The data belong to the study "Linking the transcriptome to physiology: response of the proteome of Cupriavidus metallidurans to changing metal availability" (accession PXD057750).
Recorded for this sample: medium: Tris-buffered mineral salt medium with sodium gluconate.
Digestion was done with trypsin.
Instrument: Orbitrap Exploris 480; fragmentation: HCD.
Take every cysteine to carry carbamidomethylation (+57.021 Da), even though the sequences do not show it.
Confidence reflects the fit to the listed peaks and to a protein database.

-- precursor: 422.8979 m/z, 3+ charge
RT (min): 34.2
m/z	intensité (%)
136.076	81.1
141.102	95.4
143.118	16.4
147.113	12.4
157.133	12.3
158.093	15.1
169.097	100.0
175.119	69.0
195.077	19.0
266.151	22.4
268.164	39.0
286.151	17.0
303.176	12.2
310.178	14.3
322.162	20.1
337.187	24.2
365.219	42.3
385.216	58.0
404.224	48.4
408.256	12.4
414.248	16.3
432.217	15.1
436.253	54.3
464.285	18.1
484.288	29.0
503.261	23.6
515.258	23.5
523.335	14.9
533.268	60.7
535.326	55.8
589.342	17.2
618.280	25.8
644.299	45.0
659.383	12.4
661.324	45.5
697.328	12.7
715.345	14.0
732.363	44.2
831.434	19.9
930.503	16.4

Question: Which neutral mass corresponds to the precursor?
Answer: 1265.672 Da; that is (m/z − 1.00728) times 3.

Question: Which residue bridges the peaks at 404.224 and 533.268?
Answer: A residue mass of 129.043, that of glutamate (E), matches the observed gap of 129.044.

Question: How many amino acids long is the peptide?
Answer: The peptide has 12 residues.

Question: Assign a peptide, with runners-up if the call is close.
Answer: APPAVVAQETQR (prob. 99%)

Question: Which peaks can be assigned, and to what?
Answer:
169.10 b2
141.10 a2
175.12 y1
533.27 y4
535.33 b6
436.25 b5
404.22 y3
661.32 y5
644.30 y5-NH3
732.36 y6
365.22 int(PPAV)
268.16 int(PAV)
337.19 b4
515.26 y4-H2O
266.15 b3
322.16 y5-H2O²⁺
831.43 y7
464.29 int(PPAVV)
286.15 y2-NH3
930.50 y8
158.09 y1-NH3
715.35 y6-NH3
303.18 y2

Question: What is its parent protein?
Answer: Valine--tRNA ligase (valS, Q1LK19), residues 924 to 935.

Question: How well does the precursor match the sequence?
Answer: Theory gives m/z 422.8982; the error is then -0.7 ppm.

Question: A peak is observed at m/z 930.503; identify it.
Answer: What appears at m/z 930.503 is y8, namely the last 8 residues (VVAQETQR), charge 1+.

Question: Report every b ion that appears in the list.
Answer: b2, b3, b4, b5 and b6.